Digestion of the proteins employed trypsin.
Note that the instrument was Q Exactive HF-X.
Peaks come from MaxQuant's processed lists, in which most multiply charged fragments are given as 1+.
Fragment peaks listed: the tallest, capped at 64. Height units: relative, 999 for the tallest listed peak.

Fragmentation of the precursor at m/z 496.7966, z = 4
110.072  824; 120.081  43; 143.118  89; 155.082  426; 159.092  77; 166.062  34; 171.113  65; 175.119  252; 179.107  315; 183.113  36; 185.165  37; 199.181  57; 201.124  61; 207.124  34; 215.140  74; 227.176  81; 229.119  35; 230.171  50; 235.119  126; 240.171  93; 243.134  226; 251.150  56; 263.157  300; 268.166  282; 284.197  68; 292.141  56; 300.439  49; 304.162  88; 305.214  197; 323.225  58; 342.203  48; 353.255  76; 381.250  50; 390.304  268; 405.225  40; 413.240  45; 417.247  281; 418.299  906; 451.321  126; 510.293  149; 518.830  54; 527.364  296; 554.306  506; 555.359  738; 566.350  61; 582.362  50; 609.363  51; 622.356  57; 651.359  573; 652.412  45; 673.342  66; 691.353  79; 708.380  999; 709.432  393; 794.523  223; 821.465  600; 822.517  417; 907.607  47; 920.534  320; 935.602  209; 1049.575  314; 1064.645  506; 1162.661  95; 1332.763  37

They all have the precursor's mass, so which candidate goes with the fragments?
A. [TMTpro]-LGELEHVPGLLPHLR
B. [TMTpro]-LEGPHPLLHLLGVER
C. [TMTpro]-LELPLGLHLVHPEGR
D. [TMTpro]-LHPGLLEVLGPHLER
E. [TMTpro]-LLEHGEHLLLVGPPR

Answer: D ([TMTpro]-LHPGLLEVLGPHLER). Matched b and y ions per candidate: 2 for A, 3 for B, 2 for C, 19 for D and 3 for E.

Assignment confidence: high, 99%
Fragment matches:
175.12: y1
304.16: y2
417.25: y3
554.31: y4
651.36: y5
708.38: y6
821.47: y7
920.53: y8
1049.58: y9
1162.66: y10
1332.76: y12
418.30: b1
555.36: b2
652.41: b3
709.43: b4
822.52: b5
935.60: b6
1064.65: b7
582.36: b8^2
691.35: y6-17
390.30: a1
527.36: a2
794.52: a5
907.61: a6
143.12: GL-28 internal
155.08: PG internal
171.11: GL internal
199.18: LL-28 internal
201.12: EV-28 internal
207.12: HP-28 internal
215.14: LE-28 internal
227.18: LL internal
229.12: EV internal
235.12: HP internal
243.13: LE internal
251.15: HL internal
268.17: PGL internal
284.20: GLL internal
292.14: HPG internal
342.20: LEV internal
381.25: PGLL internal
405.23: HPGL internal
413.24: GLLE internal
510.29: PGLLE internal
609.36: PGLLEV internal
110.07: imm. H
305.21: cleaved tag